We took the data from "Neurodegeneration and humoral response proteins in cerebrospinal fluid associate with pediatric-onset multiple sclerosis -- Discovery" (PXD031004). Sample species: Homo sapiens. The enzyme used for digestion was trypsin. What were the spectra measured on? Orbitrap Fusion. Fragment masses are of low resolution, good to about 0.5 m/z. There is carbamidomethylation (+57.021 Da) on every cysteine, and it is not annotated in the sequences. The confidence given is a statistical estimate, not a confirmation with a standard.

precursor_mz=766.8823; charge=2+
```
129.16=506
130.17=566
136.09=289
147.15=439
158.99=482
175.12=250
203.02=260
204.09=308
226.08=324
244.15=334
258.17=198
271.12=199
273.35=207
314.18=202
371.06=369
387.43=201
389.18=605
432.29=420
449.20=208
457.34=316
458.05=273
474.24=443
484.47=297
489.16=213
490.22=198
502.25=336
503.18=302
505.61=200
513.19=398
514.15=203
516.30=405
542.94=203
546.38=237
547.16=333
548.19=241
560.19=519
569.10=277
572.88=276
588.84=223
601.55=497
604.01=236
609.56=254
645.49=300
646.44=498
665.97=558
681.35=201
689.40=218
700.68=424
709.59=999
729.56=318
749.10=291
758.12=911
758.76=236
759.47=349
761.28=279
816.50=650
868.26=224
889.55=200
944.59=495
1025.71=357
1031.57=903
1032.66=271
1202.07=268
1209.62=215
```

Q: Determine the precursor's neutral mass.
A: From (m/z − 1.00728) × 2 we get 1531.750 Da.

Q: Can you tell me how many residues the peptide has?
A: 14 residues in total.

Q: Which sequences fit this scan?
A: DSEGLSQGLVDREK, very strong

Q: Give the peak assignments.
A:
129.16 → y1-H2O
147.15 → y1
175.12 → a2
203.02 → b2
258.17 → y2-H2O
314.18 → b3-H2O
371.06 → b4-H2O
389.18 → b4
432.29 → y3
474.24 → a5
502.25 → b5
516.30 → y9++
572.88 → y10++
601.55 → y11++
646.44 → y5
665.97 → y12++
709.59 → y13++
758.12 → parent-H2O++
759.47 → y6
816.50 → y7
944.59 → y8
1031.57 → y9
1032.66 → y9 isotope

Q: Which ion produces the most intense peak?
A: Peak at m/z 709.59, assigned y13++: the last 13 residues (SEGLSQGLVDREK), charge 2+.